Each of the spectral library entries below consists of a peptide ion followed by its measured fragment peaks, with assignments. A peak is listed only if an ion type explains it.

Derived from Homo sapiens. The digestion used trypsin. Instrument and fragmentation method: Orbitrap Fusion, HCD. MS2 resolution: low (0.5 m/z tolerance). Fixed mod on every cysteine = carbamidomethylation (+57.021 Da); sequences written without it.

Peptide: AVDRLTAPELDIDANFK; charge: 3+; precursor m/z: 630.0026
120.29 | 262 <imm(F)>; 129.07 | 622 <y1-H2O>; 294.23 | 248 <y2>; 391.18 | 225 <y3-NH3>; 408.34 | 221 <y3>
442.29 | 225 <b4>; 468.55 | 238 <y8^2 or b9-H2O^2>; 479.33 | 231 <y4>; 594.26 | 634 <y5>; 656.40 | 444 <b6>
727.51 | 999 <b7>; 728.54 | 607 <b7 M+1>; 822.46 | 563 <y7>; 823.58 | 263 <y7 M+1>; 935.36 | 358 <y8>
953.59 | 946 <b9>; 954.70 | 226 <b9 M+1>
Match confidence: 0.99

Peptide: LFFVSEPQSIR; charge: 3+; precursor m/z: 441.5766
120.23 | 637 <imm(F)>; 175.12 | 442 <y1>; 233.20 | 776 <a2>; 261.19 | 754 <b2>; 288.29 | 187 <y2>
300.81 | 425 <y5^2>; 375.30 | 692 <y3>; 376.28 | 138 <y3 M+1>; 408.25 | 208 <b3>; 485.34 | 153 <y4-H2O>
486.32 | 345 <y4-NH3>; 503.33 | 649 <y4>; 504.31 | 177 <y4 M+1>; 600.40 | 999 <y5>; 601.34 | 232 <y5 M+1>
816.52 | 355 <y7>; 817.57 | 108 <y7 M+1>; 915.54 | 104 <y8>
Match confidence: 0.99

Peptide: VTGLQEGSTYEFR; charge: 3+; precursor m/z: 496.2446
136.10 | 526 <imm(Y)>; 173.15 | 627 <a2>; 175.09 | 430 <y1>; 183.07 | 212 <b2-H2O>; 201.09 | 603 <b2>
258.03 | 343 <b3>; 315.17 | 812 <b6^2>; 322.20 | 605 <y2>; 343.15 | 247 <b7^2>; 371.20 | 257 <b4>
451.14 | 833 <y3>; 452.10 | 309 <y3 M+1>; 614.33 | 999 <y4>; 715.34 | 514 <y5>; 716.41 | 307 <y5 M+1>
802.43 | 328 <y6>; 803.47 | 207 <y6 M+1>; 859.42 | 401 <y7>; 860.48 | 188 <y7 M+1>
Match confidence: 0.99